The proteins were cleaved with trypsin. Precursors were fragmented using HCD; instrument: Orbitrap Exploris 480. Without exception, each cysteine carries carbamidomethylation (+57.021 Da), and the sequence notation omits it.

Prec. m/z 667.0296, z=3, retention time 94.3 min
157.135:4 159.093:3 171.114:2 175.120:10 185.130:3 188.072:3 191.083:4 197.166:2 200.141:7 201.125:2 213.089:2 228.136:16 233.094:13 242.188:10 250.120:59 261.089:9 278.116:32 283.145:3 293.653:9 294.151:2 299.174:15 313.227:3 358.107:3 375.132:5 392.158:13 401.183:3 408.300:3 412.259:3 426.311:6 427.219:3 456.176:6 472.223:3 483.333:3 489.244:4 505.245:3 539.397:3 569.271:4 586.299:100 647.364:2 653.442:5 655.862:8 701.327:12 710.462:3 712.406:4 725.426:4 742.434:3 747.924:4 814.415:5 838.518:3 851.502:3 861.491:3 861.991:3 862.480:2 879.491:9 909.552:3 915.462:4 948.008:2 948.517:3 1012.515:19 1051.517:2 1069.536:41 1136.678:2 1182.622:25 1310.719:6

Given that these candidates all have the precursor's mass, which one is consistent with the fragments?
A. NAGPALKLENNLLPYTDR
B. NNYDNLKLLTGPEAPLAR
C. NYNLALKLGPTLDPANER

Answer: C, NYNLALKLGPTLDPANER.

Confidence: very high
Assignments:
175.120  y1
489.244  y4
586.299  y5
293.653  y5++
701.327  y6
814.415  y7
915.462  y8
1012.515  y9
1069.536  y10
1182.622  y11
1310.719  y12
655.862  y12++
712.406  y13++
747.924  y14++
861.491  y16++
278.116  b2
392.158  b3
505.245  b4
401.183  y3-NH3
472.223  y4-NH3
569.271  y5-NH3
1051.517  y10-H2O
261.089  b2-NH3
375.132  b3-NH3
250.120  a2
157.135  int(LA-CO)
171.114  int(LG)
185.130  int(LA)
200.141  int(NL-CO)
213.089  int(DP)
228.136  int(NL)
242.188  int(LK)
283.145  int(PAN)
299.174  int(NLA)
313.227  int(ALK)
412.259  int(NLAL)
426.311  int(LALK)
427.219  int(PTLD)
861.991  y16++ 13C